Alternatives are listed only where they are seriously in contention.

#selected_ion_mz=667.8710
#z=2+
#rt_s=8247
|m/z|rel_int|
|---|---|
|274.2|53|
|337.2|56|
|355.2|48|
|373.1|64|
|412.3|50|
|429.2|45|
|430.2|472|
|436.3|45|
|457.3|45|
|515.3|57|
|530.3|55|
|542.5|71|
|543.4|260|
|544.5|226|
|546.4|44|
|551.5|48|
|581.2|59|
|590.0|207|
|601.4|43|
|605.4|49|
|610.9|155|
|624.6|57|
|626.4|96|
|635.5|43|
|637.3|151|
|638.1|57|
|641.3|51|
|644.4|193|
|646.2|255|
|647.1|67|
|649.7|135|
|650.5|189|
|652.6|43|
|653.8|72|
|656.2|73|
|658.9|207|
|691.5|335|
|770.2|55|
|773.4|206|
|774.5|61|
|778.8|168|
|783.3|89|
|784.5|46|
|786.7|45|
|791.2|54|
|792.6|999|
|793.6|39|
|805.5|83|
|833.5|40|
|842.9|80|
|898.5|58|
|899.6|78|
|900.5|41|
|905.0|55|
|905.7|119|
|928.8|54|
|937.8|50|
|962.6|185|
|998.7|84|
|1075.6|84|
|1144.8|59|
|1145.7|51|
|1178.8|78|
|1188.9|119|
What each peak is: 691.5 is y6 | 792.6 is y7 +T | 905.7 is y8 +I | 546.4 is y10²⁺ +EG | 1178.8 is y11 +S | 590.0 is y11²⁺ | 430.2 is b4 | 543.4 is b5 +I | 644.4 is b6 +T | 1075.6 is b10 | 1188.9 is b11 +L | 412.3 is b4-H2O | 626.4 is b6-H2O | 773.4 is b7-H2O | 515.3 is a5 | 962.6 is y9 or b9 | 658.9 is prec-H2O²⁺ | 793.6 is y7 isotope
Putative peptide: (carb)-LSEGITFNGLLK (85%)
PTMs: carbamylation on the N-terminus; Molecular formula: C60H99N15O19; Intensity explained: 52%; Observed mass: 1333.727 Da; Residues whose order the peaks leave open: E3-G4, F7-L10

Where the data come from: Organism: Bacillus subtilis subsp. subtilis str. 168. The sample: strain: 168 trp+; material: cells; extract: Lys-C digest; method: LTQ Orbitrap Elite, CID. The experiment used CID for fragmentation. The fragment scans are low resolution (about ±0.5 m/z).